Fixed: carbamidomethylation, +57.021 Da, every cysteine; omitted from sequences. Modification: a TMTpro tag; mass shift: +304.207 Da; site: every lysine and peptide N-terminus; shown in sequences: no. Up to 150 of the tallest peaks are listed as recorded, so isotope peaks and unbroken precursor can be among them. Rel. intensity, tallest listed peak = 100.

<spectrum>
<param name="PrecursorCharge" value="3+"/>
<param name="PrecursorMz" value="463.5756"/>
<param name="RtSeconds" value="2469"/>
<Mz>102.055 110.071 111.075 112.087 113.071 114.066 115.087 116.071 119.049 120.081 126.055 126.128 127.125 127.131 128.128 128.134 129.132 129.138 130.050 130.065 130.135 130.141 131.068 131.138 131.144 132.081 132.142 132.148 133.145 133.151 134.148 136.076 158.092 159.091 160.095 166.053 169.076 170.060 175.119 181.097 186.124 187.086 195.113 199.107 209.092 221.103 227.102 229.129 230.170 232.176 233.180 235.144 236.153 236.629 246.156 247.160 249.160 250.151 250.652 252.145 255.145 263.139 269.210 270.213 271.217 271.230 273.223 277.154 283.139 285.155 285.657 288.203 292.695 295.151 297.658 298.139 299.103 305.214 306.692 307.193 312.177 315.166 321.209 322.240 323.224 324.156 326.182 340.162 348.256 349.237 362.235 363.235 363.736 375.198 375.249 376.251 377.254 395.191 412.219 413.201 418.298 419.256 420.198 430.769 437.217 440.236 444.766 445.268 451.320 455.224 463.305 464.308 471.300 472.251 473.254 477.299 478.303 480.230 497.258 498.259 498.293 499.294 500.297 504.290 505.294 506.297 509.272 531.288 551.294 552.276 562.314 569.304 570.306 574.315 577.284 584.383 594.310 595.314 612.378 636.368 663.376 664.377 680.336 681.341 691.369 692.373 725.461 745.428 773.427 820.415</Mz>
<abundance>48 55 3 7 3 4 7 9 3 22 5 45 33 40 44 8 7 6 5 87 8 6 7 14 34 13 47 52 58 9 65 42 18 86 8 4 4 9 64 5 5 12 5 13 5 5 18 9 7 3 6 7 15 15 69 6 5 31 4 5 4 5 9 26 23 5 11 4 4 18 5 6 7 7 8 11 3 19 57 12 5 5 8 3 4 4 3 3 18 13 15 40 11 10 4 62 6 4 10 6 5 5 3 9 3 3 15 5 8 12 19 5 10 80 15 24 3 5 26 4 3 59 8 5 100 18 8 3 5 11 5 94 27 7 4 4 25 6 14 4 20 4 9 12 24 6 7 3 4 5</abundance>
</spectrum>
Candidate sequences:
  AEWEPPEAR (very strong, 99%)
PTMs: only the fixed ones
Molecular formula: C56[13C]7H94N14[15N]2O19
Calculated monoisotopic mass: 1387.7057 Da
Mass error: -0.5 ppm
Cleavages seen: 8 of 8
Protein: Xaa-Arg dipeptidase (PM20D2, Q8IYS1)
Residues whose order the peaks leave open: none
Assignments: 505.294 -> b2+; 569.304 -> y5+; 159.091 -> W immonium; 472.251 -> y4+; 246.156 -> y2+; 134.148 -> reporter ion; 175.119 -> y1+; 376.251 -> b1+; 133.145 -> reporter ion; 132.148 -> reporter ion; 102.055 -> E immonium; 132.142 -> reporter ion; 126.128 -> reporter ion; 128.128 -> reporter ion; 127.131 -> reporter ion; 131.144 -> reporter ion; 127.125 -> reporter ion; 570.306 -> y5+ isotope; 477.299 -> a2+; 691.369 -> b3+; 663.376 -> a3+; 305.214 -> whole tag; 227.102 -> int. EP; 285.155 -> y5++; 348.256 -> a1+; 158.092 -> y1-NH3+; 506.297 -> b2+ isotope; 473.254 -> y4+ isotope; 236.629 -> y4++; 131.138 -> reporter ion; 199.107 -> int. EP-CO; 455.224 -> y4-NH3+; 552.276 -> y5-NH3+; 298.139 -> int. PEA; 375.198 -> y3+; 229.129 -> y2-NH3+; 133.151 -> reporter ion; 680.336 -> y6-H2O+; 128.134 -> reporter ion; 130.135 -> reporter ion; 160.095 -> W immonium isotope; 129.132 -> reporter ion; 112.087 -> R-NH3 immonium; 692.373 -> b3+ isotope; 129.138 -> reporter ion; 247.160 -> y2+ isotope; 377.254 -> b1+ isotope; 130.141 -> reporter ion; 195.113 -> int. PP; 820.415 -> b4+; 551.294 -> y5-H2O+; 285.657 -> y5++ isotope; 209.092 -> int. EP-H2O; 664.377 -> a3+ isotope; 324.156 -> int. EPP; 395.191 -> int. PPEA; 478.303 -> a2+ isotope

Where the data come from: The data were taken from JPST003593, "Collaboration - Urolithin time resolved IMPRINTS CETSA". In terms of species, the sample is from Homo sapiens. Conditions of this sample: strain: HEK293; material: cells; fraction: 2. Proteolytic enzyme: trypsin. The instrument was Q Exactive, and the fragmentation method was HCD.